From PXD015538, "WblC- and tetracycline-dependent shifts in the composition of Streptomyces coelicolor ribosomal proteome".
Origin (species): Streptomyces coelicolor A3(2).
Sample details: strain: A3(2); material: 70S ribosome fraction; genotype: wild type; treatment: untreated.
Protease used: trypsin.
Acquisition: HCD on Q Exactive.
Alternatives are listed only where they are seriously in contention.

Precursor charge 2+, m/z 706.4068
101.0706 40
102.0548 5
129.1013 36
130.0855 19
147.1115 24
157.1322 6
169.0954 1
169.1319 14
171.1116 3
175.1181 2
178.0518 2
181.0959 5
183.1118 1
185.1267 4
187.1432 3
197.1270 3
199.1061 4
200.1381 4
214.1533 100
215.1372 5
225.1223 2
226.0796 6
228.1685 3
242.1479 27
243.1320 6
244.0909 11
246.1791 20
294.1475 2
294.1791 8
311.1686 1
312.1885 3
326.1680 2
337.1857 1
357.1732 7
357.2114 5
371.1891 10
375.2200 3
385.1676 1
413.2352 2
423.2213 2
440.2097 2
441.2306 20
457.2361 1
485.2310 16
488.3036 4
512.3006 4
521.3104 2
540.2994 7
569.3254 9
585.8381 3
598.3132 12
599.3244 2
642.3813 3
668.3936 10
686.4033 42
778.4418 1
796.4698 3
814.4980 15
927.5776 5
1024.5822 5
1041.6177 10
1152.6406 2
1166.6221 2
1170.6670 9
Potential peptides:
  (cam)-ALENIKPTLEVK (0.90)
Chemical formula: C63H110N16O20
Monoisotopic mass: 1410.8082 Da
Share of listed intensity explained: 88%
Bonds covered: 10 of 11
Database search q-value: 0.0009
Measured neutral mass: 1410.799 Da
Order taken from the database: P7-T8
Explained peaks:
101.0706,a1+
102.0548,immonium E
129.1013,y1-H2O+
130.0855,y1-NH3+
147.1115,y1+
171.1116,int(PT-CO)
181.0959,int(PT-H2O)
187.1432,int(TL-CO)
197.1270,int(TL-H2O)
199.1061,int(PT)
214.1533,a2+
215.1372,int(TL)
225.1223,int(LE-H2O)
226.0796,int(EN-H2O)
228.1685,y2-H2O+
242.1479,b2+
243.1320,int(LE)
244.0909,int(EN)
246.1791,y2+
294.1791,int(PTL-H2O)
312.1885,int(PTL)
357.1732,int(LEN)
357.2114,y3-H2O+
371.1891,b3+
375.2200,y3+
441.2306,int(PTLE)
457.2361,a4+
485.2310,b4+
488.3036,y4+
521.3104,y9++
540.2994,int(PTLEV)
585.8381,y10++
598.3132,b5+
642.3813,y11++
668.3936,y6-H2O+
686.4033,y6+
814.4980,y7+
927.5776,y8+
1041.6177,y9+
1152.6406,y10-H2O+
1166.6221,b10+
1170.6670,y10+